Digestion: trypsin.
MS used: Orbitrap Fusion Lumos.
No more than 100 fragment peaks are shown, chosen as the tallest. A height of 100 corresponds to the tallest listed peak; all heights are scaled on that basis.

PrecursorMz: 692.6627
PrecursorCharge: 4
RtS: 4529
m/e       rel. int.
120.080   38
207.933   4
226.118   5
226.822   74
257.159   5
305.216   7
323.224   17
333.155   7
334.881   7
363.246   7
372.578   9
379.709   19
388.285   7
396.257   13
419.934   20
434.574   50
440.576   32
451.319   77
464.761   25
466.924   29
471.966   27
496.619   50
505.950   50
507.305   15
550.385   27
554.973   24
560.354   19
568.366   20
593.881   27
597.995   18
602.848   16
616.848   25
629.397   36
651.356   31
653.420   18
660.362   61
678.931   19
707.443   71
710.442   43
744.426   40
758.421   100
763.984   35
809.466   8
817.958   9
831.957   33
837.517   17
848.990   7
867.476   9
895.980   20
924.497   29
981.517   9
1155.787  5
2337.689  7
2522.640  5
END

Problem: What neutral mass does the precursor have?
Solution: Multiplying (m/z − 1.00728) by 4 gives a neutral mass of 2766.622 Da.

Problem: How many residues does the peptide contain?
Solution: It has 18 residues.

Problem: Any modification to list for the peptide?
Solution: Yes. Present: a TMTpro tag on the N-terminus, a TMTpro tag on K1 and a TMTpro tag on K18.

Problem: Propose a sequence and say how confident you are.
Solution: (+304.21)-K(+304.21)HQIAAVGLFLGDGDSVK(+304.21) (almost certain)

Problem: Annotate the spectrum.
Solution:
120.080 → imm(F)
305.216 → intact tag
334.881 → b3+++
372.578 → b4+++
396.257 → b5+++
419.934 → b6+++
451.319 → y1+
471.966 → b8+++
550.385 → y2+
593.881 → b5++
629.397 → b6++
678.931 → b7++
707.443 → b8++
763.984 → b9++
809.466 → y5+
817.958 → y14-H2O++
837.517 → b10++
924.497 → y6+
981.517 → y7+

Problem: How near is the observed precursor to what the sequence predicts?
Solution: Error in ppm: +0.1 (calculated m/z 692.6626).

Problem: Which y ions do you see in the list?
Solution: y1, y2, y5, y6 and y7.